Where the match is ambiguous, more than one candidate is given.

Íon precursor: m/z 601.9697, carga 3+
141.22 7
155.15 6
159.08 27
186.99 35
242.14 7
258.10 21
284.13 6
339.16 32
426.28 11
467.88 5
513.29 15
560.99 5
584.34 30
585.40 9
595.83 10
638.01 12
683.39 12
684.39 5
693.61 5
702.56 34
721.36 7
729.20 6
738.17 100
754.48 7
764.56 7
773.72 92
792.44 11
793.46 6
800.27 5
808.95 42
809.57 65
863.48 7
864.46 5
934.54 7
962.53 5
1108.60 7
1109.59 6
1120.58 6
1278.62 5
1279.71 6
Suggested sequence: unknown

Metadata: The sample material stems from Homo sapiens. The sample: strain: HEK293 Flp-In T-REx; material: whole cell lysate; medium: SILAC DMEM high glucose with 10% dialyzed FBS; time: 72 h after siRNA transfection; silac mix: TRABD siRNA versus non-targeting siRNA. Protein cleavage by trypsin. Setup: Orbitrap Ascend, HCD. Low-resolution MS/MS; allow 0.5 m/z on fragment masses.